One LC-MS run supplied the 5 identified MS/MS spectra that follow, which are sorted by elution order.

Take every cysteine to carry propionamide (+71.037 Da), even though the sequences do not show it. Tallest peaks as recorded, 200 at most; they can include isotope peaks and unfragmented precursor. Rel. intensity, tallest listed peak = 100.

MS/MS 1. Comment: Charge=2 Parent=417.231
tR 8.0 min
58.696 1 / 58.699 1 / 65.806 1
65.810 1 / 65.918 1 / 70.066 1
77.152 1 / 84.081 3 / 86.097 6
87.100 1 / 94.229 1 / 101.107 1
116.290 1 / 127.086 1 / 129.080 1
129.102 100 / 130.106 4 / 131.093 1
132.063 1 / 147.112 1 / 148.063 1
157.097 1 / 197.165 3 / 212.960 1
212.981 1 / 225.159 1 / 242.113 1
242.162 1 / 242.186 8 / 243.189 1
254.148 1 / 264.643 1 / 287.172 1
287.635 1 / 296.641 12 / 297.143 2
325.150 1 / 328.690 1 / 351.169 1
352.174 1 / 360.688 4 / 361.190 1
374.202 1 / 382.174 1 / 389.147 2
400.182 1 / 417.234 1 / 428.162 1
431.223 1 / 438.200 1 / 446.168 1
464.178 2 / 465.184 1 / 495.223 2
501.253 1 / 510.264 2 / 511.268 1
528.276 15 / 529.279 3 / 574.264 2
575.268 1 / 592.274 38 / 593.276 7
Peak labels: y_1 +K 147.112, y_3 +M[Oxidation]G 351.169, y_4 +S 438.200, y_5 +G 495.223, y_6 +P 592.274, y_6++ 296.641, y_7++ +K 360.688, b_2 +IK 242.186, y_1-H2O 129.102, y_3-CH4SO 287.172, y_4-CH4SO 374.202, y_5-CH4SO 431.223, y_6-CH4SO 528.276, y_6-H2O 574.264, y_6-CH4SO++ 264.643, y_6-H2O++ 287.635, y_7-CH4SO++ 328.690, b_2-NH3 225.159, internal-PGS 242.113, internal-PGSM[Oxidation] 389.147, internal-PGSM[Oxidation]G 446.168, imm P 70.066, imm K-NH3 84.081, imm L/I 86.097, imm K 101.107, imm L/I iso1 87.100, y_1-H2O iso1 130.106, b_2 iso1 243.189, y_6++ iso1 297.143, y_7++ iso1 361.190, y_6-CH4SO iso1 529.279, y_6-H2O iso1 575.268, y_6 iso1 593.276
Putative IDs:
1) IKPGSM[Oxidation]GK 0.90
Theoretical neutral mass: 832.4477 Da
Bond coverage: 6 of 7
Order taken from the database: M6-G7

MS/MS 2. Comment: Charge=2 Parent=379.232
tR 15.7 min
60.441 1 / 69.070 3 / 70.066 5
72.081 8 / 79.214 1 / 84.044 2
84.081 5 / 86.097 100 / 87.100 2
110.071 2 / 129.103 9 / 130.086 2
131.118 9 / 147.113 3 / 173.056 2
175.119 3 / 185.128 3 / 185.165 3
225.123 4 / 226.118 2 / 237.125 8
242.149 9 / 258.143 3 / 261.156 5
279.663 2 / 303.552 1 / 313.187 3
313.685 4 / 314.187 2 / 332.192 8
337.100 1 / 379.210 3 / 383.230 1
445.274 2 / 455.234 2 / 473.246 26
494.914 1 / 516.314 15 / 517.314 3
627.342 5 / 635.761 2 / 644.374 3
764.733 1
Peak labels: y_1 +K 147.113, y_2 +N 261.156, y_3 +A 332.192, y_4 +I 445.274, y_5 +A 516.314, y_6 +Q 644.374, b_2 +IQ 242.149, b_3 +A 313.187, y_1-H2O 129.103, y_1-NH3 130.086, y_6-NH3 627.342, b_2-NH3 225.123, internal-AI 185.128, imm Q-NH3 84.044, imm K-NH3 84.081, imm L/I 86.097, imm L/I iso1 87.100, y_5 iso1 517.314
Putative IDs:
1) IQAIANK 0.99
Theoretical neutral mass: 756.4494 Da
Bond coverage: 6 of 6
Order taken from the database: none

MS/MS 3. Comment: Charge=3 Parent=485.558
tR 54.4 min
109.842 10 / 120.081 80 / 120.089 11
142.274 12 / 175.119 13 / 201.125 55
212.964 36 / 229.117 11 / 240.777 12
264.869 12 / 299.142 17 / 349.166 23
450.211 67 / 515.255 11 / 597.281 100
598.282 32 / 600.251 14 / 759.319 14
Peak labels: y_1 +R 175.119, y_2 +C 349.166, y_3 +T 450.211, y_4 +F 597.281, y_4++ 299.142, b_2 +DL 229.117, b_7 759.319, a_2 201.125, imm F 120.081, y_4 iso1 598.282
Putative IDs:
1) DLQEDTGVFTCR 0.99
Theoretical neutral mass: 1453.6507 Da
Bond coverage: 6 of 11
Order taken from the database: D1-L2, Q3-G7

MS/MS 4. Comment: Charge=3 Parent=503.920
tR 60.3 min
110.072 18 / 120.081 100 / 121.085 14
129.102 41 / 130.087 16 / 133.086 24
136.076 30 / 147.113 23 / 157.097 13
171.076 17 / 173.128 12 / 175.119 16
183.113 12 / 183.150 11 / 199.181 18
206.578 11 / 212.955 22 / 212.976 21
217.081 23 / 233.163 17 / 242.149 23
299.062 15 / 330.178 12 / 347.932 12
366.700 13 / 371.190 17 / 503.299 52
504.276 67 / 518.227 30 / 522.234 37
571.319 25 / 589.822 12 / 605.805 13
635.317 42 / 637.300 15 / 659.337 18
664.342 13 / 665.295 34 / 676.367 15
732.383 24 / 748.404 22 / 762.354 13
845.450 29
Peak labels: y_1 +K 147.113, y_4 +NM[Oxidation]N 522.234, y_5 +L 635.317, y_6 +L 748.404, y_7 +P 845.450, b_2 +IQ 242.149, b_3 +E 371.190, b_4 +M[Oxidation] 518.227, b_5 +F 665.295, b_6 +P 762.354, y_1-H2O 129.102, y_1-NH3 130.087, y_5-CH4SO 571.319, a_5 637.300, imm F 120.081, imm F iso1 121.085
Putative IDs:
1) IQEM[Oxidation]FPLLNM[Oxidation]NK 0.99
Theoretical neutral mass: 1508.7367 Da
Bond coverage: 8 of 11
Order taken from the database: I1-Q2, N9-N11

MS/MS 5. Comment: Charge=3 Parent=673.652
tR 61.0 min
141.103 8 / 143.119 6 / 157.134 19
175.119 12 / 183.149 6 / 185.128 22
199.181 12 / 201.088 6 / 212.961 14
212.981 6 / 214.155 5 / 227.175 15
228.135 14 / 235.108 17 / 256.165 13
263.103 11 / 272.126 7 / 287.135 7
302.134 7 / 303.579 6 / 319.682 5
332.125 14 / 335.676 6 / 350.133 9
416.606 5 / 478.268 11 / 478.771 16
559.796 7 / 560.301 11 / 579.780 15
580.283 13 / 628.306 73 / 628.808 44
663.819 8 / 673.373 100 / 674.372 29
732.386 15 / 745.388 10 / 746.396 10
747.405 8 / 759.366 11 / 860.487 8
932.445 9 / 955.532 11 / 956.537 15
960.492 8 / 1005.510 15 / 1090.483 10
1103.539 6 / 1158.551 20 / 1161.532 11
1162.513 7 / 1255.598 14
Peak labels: y_1 +R 175.119, y_8 932.445, y_10 +PE 1158.551, y_10++ 579.780, y_11 +P 1255.598, y_11++ 628.306, y_12++ +A 663.819, b_2 +DF 263.103, b_3 +S 350.133, b_3-H2O 332.125, a_2 235.108, internal-TEA 302.134, y_10++ iso1 580.283, y_11++ iso1 628.808
Putative IDs:
1) DFSLTEAPPEYDSVHGVR 0.90
Theoretical neutral mass: 2017.9381 Da
Bond coverage: 7 of 17
Order taken from the database: D1-F2, L4-E6, P9-E10, Y11-V17

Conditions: The specimen is from Bos taurus. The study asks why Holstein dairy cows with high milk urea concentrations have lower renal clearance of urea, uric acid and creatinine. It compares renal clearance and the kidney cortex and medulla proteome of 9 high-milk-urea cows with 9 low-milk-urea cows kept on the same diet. Sample conditions: strain: German Holstein; material: kidney cortex and medulla; medium: total mixed ration, 15% crude protein. Digested with trypsin. The instrument was Q Exactive HF.